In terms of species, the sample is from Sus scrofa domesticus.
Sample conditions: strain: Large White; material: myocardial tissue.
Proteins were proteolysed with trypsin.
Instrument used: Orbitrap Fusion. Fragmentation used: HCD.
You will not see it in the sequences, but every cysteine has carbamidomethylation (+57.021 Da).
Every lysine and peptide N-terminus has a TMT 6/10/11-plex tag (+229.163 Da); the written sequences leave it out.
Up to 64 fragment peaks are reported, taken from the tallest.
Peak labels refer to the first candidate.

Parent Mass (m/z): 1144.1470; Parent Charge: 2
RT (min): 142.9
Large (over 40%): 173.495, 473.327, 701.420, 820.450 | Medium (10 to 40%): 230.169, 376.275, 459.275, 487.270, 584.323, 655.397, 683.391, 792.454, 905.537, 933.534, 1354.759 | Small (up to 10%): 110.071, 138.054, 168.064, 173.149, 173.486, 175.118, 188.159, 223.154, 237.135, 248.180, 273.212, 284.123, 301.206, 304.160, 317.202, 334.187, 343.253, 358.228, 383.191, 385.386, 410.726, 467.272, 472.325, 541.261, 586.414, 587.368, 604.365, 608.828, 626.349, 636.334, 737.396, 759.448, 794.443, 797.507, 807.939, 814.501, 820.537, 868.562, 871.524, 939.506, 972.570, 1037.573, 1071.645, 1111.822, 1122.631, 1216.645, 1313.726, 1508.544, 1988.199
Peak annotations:
376.275 → y1
473.327 → y2
604.365 → y3
701.420 → y4
814.501 → y5
871.524 → y6
972.570 → y7
1071.645 → y8
1354.759 → y11
301.206 → b1
358.228 → b2
487.270 → b3
584.323 → b4
683.391 → b5
820.450 → b6
933.534 → b7
1216.645 → b10
608.828 → b10(2+)
737.396 → b13(2+)
794.443 → y13-NH3(2+)
273.212 → a1
459.275 → a3
655.397 → a5
792.454 → a6
905.537 → a7
237.135 → int. VH
284.123 → int. GEP
334.187 → int. PVH
383.191 → int. GEPV
541.261 → int. PADVTG
110.071 → imm. H
230.169 → whole tag
Best match: AGEPVHIPADVTGLPMPK, 99%
Modifications: only the fixed ones | Elemental formula: C98[13C]8H173N23[15N]2O28S | Theoretical neutral mass: 2286.2812 Da | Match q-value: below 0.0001 | Order not fixed by the main ion series: P8-D10